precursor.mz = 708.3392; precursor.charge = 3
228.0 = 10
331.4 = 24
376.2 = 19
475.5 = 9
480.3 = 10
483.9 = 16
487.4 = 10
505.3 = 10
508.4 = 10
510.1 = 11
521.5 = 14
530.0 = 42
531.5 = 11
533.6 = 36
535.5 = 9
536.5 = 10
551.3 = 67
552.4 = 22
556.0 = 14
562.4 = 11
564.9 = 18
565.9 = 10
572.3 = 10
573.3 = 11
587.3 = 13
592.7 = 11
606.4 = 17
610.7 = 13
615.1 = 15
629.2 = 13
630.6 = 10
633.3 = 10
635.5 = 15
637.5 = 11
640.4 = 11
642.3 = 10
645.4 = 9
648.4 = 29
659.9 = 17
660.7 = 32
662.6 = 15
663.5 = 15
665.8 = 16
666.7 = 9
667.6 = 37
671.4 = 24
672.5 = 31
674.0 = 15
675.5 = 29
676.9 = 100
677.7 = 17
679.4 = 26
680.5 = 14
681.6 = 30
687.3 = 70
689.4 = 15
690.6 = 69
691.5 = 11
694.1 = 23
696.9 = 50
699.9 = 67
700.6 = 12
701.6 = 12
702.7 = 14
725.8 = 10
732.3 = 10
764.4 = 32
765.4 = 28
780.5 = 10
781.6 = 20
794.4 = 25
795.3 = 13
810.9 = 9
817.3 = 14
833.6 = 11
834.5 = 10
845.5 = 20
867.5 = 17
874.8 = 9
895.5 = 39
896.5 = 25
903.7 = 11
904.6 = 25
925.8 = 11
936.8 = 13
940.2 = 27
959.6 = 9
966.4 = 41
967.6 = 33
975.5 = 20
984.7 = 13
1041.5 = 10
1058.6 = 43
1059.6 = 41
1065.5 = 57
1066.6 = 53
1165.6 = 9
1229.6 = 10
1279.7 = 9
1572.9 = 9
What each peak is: [(551.3, "y5"), (679.4, "y6 +Q"), (794.4, "y7 +D"), (895.5, "y8 +T"), (1058.6, "y9 +Y"), (530.0, "y9^2"), (764.4, "b4"), (966.4, "b5 +W[Oxidation]"), (1065.5, "b6 +V"), (615.1, "b7^2 +Y"), (1041.5, "y9-NH3"), (702.7, "precursor-H2O^3"), (552.4, "y5 M+1"), (795.3, "y7 M+1"), (896.5, "y8 M+1")]
Assignment: [TMT6plex]-EEFEW[Oxidation]VYTDQPHAAR
Match confidence: 75%
Alternatives: -
Neutral mass: 2121.996 Da

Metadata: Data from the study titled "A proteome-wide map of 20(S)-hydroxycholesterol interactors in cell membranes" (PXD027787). The sample comes from Mus musculus. Experimental condition: strain: NIH3T3; material: cell lysate; extract: biotinylated 20(S)-hydroxycholesterol probe pulldown; method: TMT6plex labelling, real-time search. The proteins had been digested by trypsin. Peptide fragmentation: CID. The fragment scans are low resolution (about ±0.5 m/z).